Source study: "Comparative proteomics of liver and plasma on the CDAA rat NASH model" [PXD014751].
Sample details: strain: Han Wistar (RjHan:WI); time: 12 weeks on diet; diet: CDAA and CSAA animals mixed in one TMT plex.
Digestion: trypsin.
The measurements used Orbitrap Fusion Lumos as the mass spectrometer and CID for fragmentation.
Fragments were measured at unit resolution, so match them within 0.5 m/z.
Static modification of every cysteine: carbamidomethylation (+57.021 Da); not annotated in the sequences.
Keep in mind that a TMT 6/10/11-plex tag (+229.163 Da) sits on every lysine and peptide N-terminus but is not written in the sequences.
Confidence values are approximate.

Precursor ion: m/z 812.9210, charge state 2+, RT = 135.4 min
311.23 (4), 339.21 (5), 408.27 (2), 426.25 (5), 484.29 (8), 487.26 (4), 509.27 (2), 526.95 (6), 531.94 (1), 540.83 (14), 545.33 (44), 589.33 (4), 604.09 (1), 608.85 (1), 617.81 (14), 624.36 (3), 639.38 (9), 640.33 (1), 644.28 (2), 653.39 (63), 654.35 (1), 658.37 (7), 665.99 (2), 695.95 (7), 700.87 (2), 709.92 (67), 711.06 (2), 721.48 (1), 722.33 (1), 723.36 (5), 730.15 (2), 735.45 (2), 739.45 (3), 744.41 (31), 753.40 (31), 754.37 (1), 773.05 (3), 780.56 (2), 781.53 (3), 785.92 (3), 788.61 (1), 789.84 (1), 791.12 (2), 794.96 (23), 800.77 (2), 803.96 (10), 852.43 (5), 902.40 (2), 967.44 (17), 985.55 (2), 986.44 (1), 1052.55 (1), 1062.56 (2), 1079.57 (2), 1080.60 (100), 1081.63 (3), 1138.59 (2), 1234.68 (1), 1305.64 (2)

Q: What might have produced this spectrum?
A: {"AADHVEDLPGALST": "very strong, 99%"}

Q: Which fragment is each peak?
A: 545.33 (y6); 658.37 (y7); 902.40 (y9); 487.26 (b3); 624.36 (b4); 723.36 (b5); 852.43 (b6); 967.44 (b7); 484.29 (b7 2+); 1080.60 (b8); 540.83 (b8 2+); 589.33 (b9 2+); 617.81 (b10 2+); 1305.64 (b11); 653.39 (b11 2+); 709.92 (b12 2+); 753.40 (b13 2+); 1062.56 (b8-H2O); 744.41 (b13-H2O 2+); 803.96 (p-H2O 2+); 1081.63 (b8 iso1)

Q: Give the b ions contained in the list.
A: b3, b4, b5, b6, b7, b8, b9, b10, b11, b12 and b13.

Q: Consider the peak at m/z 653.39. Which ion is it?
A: The ion b11 2+ gives the peak at m/z 653.39; it corresponds to the first 11 residues (AADHVEDLPGA), charge 2+.

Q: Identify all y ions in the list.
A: y6, y7 and y9.

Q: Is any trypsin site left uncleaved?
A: No, none.